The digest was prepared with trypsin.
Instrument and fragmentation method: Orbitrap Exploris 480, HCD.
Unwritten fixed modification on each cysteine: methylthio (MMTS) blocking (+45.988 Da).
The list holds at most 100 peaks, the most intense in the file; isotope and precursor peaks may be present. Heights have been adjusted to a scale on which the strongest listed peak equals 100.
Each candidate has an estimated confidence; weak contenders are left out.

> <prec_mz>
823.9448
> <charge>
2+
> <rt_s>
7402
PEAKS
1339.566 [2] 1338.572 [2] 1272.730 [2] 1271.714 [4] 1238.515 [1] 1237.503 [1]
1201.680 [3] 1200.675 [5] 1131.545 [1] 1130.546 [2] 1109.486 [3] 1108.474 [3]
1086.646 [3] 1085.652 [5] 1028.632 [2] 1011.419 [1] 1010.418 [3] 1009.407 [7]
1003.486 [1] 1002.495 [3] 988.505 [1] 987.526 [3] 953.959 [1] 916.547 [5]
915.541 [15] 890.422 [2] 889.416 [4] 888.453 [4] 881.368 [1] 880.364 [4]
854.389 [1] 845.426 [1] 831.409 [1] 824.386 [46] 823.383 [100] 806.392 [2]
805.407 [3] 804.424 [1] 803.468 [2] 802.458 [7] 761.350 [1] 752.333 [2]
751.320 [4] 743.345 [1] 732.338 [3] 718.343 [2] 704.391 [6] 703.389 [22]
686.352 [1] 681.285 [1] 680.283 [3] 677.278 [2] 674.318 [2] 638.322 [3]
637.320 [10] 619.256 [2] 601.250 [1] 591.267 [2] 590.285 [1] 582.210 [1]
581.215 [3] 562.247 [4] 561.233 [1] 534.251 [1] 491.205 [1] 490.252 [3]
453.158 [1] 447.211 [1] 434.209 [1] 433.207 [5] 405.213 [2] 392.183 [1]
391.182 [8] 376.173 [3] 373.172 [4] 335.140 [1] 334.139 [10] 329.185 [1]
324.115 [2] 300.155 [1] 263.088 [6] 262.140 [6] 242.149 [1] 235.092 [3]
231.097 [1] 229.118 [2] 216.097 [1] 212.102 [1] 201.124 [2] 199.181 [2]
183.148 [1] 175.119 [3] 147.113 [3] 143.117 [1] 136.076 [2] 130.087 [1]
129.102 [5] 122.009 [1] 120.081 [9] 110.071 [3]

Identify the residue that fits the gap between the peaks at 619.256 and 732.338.
The spacing comes out at 113.082. That corresponds to leucine or isoleucine (L/I), residue mass 113.084.

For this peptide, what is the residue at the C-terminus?
Arginine, symbol R.

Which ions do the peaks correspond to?
y1+ 175.119
y7+ 703.389
y8+ 802.458
y9+ 915.541
y10+ 1028.632
y11+ 1085.652
y12+ 1200.675
y13+ 1271.714
b2+ 263.088
b3+ 376.173
b4+ 447.211
b6+ 619.256
b7+ 732.338
b8+ 845.426
b6-H2O+ 601.250
a2+ 235.092
a6+ 591.267
internal PGG 212.102
internal LAD 300.155
immonium F 120.081
y7+ M+1 704.391
y8+ M+1 803.468
y9+ M+1 916.547
y11+ M+1 1086.646
y12+ M+1 1201.680

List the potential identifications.
LCLADGILVPGGFGIR
How sure: 0.99
Competing matches: none close

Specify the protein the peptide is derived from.
CTP synthase 2 (Ctps2, Q5U2N0), residues 361 to 376.

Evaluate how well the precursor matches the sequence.
Theory gives m/z 823.9415; the error is then +4.0 ppm.

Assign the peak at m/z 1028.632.
Ion y10+ is the peak at m/z 1028.632: the last 10 residues (ILVPGGFGIR), charge 1+.